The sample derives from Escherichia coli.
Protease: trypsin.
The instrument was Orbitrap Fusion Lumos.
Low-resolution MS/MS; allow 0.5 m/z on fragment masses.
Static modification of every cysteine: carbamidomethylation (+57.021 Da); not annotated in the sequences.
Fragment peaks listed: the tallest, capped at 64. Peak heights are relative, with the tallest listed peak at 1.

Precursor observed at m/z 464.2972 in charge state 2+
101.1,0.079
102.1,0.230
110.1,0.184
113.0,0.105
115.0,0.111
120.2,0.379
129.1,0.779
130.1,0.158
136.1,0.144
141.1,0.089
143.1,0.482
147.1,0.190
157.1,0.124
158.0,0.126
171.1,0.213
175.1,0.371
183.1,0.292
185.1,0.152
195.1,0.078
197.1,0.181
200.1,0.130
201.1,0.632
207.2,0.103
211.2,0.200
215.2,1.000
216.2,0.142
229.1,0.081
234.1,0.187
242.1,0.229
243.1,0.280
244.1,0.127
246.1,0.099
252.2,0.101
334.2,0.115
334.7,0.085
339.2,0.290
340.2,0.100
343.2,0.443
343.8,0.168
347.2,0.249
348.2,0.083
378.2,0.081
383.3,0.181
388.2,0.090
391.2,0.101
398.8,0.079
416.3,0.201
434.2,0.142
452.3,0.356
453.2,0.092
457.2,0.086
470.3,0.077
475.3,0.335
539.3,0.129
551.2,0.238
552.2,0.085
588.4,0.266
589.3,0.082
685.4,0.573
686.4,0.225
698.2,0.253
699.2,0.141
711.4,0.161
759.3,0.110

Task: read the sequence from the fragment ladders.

From precursor m/z 464.2972 and charge 2+, the neutral mass comes to 926.580 Da.

y fragments, read from the C-terminus, starting with one water and one proton (19.018):
y1 147.1: +128.1 = K/Q
y2 234.1: +87.0 = S
y3 347.2: +113.1 = L/I
y4 475.3: +128.1 = K/Q
y5 588.4: +113.1 = L/I
y6 685.4: +97.0 = P
MH+ minus the last y ion: 242.2 = maybe E + L/I, or K/Q + N; order not shown

The b ladder begins at 1.007 (a proton) and is read from the N-terminus:
b2 243.1: +242.1 = maybe E + L/I, or K/Q + N; order not shown
b3 340.2: +97.1 = P

Combined: {242.1}PL(K/Q)LS(K/Q). These steps give only the mass of each gap. I and L are not distinguished.

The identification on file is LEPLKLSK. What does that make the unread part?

242.1: LE, 242.127 by calculation
Whole peptide: calculated 926.580 Da, measured 926.580.

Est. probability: 0.99
Identified fragments:
  147.1 y1 +K
  234.1 y2 +S
  347.2 y3 +L
  475.3 y4 +K
  588.4 y5 +L
  685.4 y6 +P
  343.2 y6^2
  243.1 b2 +LE
  340.2 b3 +P
  129.1 y1-H2O
  398.8 y7-H2O^2
  215.2 a2
  589.3 y5+i
  686.4 y6+i